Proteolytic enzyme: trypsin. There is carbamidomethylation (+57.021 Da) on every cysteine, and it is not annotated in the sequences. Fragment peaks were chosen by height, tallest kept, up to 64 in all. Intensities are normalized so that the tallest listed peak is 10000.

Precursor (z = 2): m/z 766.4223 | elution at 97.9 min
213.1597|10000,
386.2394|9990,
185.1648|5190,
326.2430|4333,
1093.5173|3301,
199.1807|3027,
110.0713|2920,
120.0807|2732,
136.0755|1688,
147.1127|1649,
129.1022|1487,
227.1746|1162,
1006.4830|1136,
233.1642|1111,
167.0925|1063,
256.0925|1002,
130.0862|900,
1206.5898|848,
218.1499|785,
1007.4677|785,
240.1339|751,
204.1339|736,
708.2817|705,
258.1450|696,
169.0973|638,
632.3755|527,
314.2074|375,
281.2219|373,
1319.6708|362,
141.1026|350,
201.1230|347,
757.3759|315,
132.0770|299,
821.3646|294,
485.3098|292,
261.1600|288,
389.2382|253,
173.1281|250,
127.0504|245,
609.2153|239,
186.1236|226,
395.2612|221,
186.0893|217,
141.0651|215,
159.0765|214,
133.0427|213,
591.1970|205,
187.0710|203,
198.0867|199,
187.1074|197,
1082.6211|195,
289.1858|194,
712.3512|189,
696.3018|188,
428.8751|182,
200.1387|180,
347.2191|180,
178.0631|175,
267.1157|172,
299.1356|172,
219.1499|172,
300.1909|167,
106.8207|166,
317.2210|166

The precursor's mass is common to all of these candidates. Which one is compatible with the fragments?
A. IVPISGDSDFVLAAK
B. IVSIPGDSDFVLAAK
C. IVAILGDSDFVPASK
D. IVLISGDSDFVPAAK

D, sequence IVLISGDSDFVPAAK. b and y ions matched to peaks: 5 for A, 6 for B, 3 for C and 12 for D.

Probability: 0.99
Assignments: b2 at 213.1597 | y4 at 386.2394 | a2 at 185.1648 | b3 at 326.2430 | y11 at 1093.5173 | LI-28 internal at 199.1807 | F immonium at 120.0807 | y1 at 147.1127 | y1-18 at 129.1022 | LI internal at 227.1746 | y10 at 1006.4830 | y1-17 at 130.0862 | y12 at 1206.5898 | y2 at 218.1499 | PAA internal at 240.1339 | ISG internal at 258.1450 | PA internal at 169.0973 | y6 at 632.3755 | LIS internal at 314.2074 | y13 at 1319.6708 | PA-28 internal at 141.1026 | y2-17 at 201.1230 | y5 at 485.3098 | y3 at 289.1858 | y2-18 at 200.1387